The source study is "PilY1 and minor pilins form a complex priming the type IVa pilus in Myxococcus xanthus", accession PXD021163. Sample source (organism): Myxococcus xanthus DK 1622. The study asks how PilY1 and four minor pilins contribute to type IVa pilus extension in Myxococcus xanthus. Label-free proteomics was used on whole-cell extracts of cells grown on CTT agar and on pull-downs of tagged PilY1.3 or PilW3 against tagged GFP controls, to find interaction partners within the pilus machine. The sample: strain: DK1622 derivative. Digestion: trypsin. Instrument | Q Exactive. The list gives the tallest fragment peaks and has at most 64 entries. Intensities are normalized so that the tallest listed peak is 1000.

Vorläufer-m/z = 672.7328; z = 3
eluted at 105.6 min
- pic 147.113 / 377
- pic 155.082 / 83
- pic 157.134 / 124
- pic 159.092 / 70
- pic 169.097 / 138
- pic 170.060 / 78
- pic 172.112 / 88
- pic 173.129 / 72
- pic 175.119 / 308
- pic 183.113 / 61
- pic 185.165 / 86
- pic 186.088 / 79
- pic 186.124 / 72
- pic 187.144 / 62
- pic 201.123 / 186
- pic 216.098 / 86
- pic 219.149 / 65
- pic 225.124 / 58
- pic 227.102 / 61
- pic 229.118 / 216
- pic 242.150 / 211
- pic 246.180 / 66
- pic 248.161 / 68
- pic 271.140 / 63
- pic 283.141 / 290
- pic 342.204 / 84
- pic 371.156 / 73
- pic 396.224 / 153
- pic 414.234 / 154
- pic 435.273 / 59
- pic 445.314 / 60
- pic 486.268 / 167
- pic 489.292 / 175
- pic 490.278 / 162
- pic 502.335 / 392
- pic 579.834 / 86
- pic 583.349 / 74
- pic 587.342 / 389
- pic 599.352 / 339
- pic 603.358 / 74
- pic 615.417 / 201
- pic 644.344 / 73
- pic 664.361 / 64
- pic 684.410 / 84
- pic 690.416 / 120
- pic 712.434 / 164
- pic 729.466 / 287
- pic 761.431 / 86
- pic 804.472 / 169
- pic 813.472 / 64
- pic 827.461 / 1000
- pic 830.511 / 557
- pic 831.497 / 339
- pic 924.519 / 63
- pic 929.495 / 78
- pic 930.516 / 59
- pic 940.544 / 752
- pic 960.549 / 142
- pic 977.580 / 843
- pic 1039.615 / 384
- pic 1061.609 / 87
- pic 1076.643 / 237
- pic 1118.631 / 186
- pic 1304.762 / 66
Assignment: KSAAQILDIVFTNIGKAVK (confidence 99%)
Formula: C92H158N24O26; Backbone bonds with an ion: 13 of 18; Source protein: DNA-binding protein HU (hup, Q1DCD2); Organism: Myxococcus xanthus
Fragment matches:
- pic 147.113 / 377 [y(1)]
- pic 155.082 / 83 [n/a]
- pic 157.134 / 124 [n/a]
- pic 159.092 / 70 [n/a]
- pic 169.097 / 138 [n/a]
- pic 170.060 / 78 [n/a]
- pic 172.112 / 88 [n/a]
- pic 173.129 / 72 [n/a]
- pic 175.119 / 308 [n/a]
- pic 183.113 / 61 [n/a]
- pic 185.165 / 86 [n/a]
- pic 186.088 / 79 [n/a]
- pic 186.124 / 72 [int GK]
- pic 187.144 / 62 [n/a]
- pic 201.123 / 186 [int LD-CO]
- pic 216.098 / 86 [int TN]
- pic 219.149 / 65 [n/a]
- pic 225.124 / 58 [n/a]
- pic 227.102 / 61 [n/a]
- pic 229.118 / 216 [int LD]
- pic 242.150 / 211 [int QI]
- pic 246.180 / 66 [y(2)]
- pic 248.161 / 68 [n/a]
- pic 271.140 / 63 [int AAQ]
- pic 283.141 / 290 [n/a]
- pic 342.204 / 84 [int ILD]
- pic 371.156 / 73 [n/a]
- pic 396.224 / 153 [n/a]
- pic 414.234 / 154 [b(8)²⁺]
- pic 435.273 / 59 [n/a]
- pic 445.314 / 60 [y(4)]
- pic 486.268 / 167 [b(5)]
- pic 489.292 / 175 [y(9)²⁺]
- pic 490.278 / 162 [n/a]
- pic 502.335 / 392 [y(5)]
- pic 579.834 / 86 [n/a]
- pic 583.349 / 74 [n/a]
- pic 587.342 / 389 [n/a]
- pic 599.352 / 339 [b(6)]
- pic 603.358 / 74 [n/a]
- pic 615.417 / 201 [y(6)]
- pic 644.344 / 73 [n/a]
- pic 664.361 / 64 [n/a]
- pic 684.410 / 84 [n/a]
- pic 690.416 / 120 [n/a]
- pic 712.434 / 164 [b(7)]
- pic 729.466 / 287 [y(7)]
- pic 761.431 / 86 [n/a]
- pic 804.472 / 169 [n/a]
- pic 813.472 / 64 [y(8)-NH3]
- pic 827.461 / 1000 [b(8)]
- pic 830.511 / 557 [y(8)]
- pic 831.497 / 339 [n/a]
- pic 924.519 / 63 [n/a]
- pic 929.495 / 78 [n/a]
- pic 930.516 / 59 [n/a]
- pic 940.544 / 752 [b(9)]
- pic 960.549 / 142 [y(9)-NH3]
- pic 977.580 / 843 [y(9)]
- pic 1039.615 / 384 [b(10)]
- pic 1061.609 / 87 [n/a]
- pic 1076.643 / 237 [y(10)]
- pic 1118.631 / 186 [n/a]
- pic 1304.762 / 66 [y(12)]